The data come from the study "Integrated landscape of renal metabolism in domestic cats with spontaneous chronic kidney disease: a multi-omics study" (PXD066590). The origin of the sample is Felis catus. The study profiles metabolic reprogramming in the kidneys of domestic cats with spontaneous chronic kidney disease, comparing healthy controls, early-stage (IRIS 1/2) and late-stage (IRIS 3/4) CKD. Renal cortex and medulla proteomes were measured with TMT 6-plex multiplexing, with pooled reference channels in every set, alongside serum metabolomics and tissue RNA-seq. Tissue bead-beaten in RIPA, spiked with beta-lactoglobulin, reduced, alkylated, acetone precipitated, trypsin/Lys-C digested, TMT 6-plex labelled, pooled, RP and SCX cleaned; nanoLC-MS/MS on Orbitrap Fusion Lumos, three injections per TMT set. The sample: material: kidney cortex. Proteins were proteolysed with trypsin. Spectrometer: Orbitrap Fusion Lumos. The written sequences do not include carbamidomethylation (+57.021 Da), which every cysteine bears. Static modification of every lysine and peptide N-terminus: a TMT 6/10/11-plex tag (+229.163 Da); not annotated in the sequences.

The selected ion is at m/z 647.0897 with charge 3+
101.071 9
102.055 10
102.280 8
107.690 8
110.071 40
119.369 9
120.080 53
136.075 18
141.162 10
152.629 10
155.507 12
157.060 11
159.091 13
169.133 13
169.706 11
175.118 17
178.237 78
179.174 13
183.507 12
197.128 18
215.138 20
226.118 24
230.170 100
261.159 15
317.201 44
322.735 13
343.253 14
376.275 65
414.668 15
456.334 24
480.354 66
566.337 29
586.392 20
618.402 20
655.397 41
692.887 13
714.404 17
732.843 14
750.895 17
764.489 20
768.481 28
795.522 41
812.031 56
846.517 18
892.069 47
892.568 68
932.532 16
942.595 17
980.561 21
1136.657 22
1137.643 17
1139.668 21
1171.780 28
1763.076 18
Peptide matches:
1. SPQILPDILKK (confidence 0.98)
Chemical formula: C82[13C]12H162N17[15N]3O22 | Explained intensity: 35% | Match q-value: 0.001 | Protein match: Cystathionine beta-synthase (CBS, A0ABI7ZK01) | Organism: Felis catus
Annotation: y1 +K = 376.275; y4^2+ +ILK = 480.354; y6 +PD = 1171.780; y6^2+ = 586.392; y10^2+ = 812.031; b1 +S = 317.201; b4 +PQI = 655.397; b5 +L = 768.481; b7 +PD = 980.561; imm. Q = 101.071; tag ion = 230.170